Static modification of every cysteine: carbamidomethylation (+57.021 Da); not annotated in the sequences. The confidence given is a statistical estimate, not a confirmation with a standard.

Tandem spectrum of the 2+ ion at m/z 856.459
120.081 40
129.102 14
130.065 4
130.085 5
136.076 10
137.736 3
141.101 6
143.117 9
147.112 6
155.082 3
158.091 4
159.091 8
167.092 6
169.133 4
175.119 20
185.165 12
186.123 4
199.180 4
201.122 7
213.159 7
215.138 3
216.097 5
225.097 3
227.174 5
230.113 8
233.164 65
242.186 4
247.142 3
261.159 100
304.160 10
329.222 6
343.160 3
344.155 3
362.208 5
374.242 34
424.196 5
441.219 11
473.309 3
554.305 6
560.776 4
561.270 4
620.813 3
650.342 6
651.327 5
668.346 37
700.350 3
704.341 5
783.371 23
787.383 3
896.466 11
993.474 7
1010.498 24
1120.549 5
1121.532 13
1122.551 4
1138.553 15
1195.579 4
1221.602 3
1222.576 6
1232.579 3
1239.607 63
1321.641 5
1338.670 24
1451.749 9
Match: FLLVTQNIDNLHER [99%]
Modifications: none
Formula: C76H122N22O23
Explained intensity: 82%
Bond coverage: 12 of 13
Species: Escherichia coli
Observed mass: 1710.903 Da
Peak assignments: 120.08 = imm F; 158.09 = y1-NH3+; 175.12 = y1+; 185.17 = internal-LV-CO; 199.18 = internal-LL-CO; 201.12 = internal-VT; 213.16 = internal-LV; 227.17 = internal-LL; 230.11 = internal-TQ; 233.16 = a2+; 261.16 = b2+; 304.16 = y2+; 343.16 = internal-NID; 344.16 = internal-TQN; 374.24 = b3+; 424.20 = y3-NH3+; 441.22 = y3+; 473.31 = b4+; 554.31 = y4+; 560.78 = y9-H2O++; 561.27 = y9-NH3++; 650.34 = y5-H2O+; 651.33 = y5-NH3+; 668.35 = y5+; 783.37 = y6+; 896.47 = y7+; 993.47 = y8-NH3+; 1010.50 = y8+; 1120.55 = y9-H2O+; 1121.53 = y9-NH3+; 1138.55 = y9+; 1221.60 = y10-H2O+; 1222.58 = y10-NH3+; 1239.61 = y10+; 1321.64 = y11-NH3+; 1338.67 = y11+; 1451.75 = y12+

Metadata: The biological source of the sample is Escherichia coli. Protease used: trypsin. Instrument = Q Exactive; fragmentation = HCD.